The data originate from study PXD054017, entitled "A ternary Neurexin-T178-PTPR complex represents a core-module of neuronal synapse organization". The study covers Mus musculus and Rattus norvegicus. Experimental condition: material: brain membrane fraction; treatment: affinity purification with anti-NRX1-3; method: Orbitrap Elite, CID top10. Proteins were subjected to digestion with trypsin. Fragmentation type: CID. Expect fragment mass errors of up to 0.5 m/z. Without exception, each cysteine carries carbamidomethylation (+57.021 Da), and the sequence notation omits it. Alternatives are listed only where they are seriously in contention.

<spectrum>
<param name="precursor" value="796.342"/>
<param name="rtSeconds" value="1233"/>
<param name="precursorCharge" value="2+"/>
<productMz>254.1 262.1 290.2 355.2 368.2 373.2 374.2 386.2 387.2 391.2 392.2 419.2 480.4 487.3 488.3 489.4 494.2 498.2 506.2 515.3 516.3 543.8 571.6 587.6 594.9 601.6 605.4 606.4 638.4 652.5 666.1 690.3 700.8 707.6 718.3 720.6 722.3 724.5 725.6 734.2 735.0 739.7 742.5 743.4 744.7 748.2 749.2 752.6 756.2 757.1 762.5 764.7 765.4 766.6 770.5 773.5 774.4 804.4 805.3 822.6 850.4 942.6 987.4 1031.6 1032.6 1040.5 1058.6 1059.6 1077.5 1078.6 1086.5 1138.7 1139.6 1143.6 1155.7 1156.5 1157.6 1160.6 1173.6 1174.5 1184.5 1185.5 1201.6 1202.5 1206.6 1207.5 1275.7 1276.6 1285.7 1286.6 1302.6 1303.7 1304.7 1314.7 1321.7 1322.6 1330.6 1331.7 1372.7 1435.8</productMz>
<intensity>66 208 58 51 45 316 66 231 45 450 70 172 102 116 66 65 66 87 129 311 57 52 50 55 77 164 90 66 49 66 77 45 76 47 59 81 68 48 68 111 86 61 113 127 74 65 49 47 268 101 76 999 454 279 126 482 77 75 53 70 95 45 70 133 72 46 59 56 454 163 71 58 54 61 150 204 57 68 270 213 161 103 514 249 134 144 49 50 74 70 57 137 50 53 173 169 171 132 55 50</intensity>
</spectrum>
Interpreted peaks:
262.1 y2
391.2 y3
506.2 y4
605.4 y5
742.5 y6
1077.5 y9
1206.6 y10
1321.7 y11
386.2 b3
515.3 b4
850.4 b7
987.4 b8
1086.5 b9
1201.6 b10
601.6 b10++
1330.6 b11
373.2 y3-H2O
724.5 y6-H2O
254.1 b2-NH3
368.2 b3-H2O
498.2 b4-NH3
1184.5 b10-NH3
487.3 a4
1173.6 a10
1302.6 a11
387.2 b3 isotope
392.2 y3 isotope
516.3 b4 isotope
1078.6 y9 isotope
1185.5 b10-NH3 isotope
1202.5 b10 isotope
1322.6 y11 isotope
1331.7 b11 isotope
Top candidate: NRDEGS(+27.99)YHVDESR (0.55) / other (0.45)
Observed mass: 1590.669 Da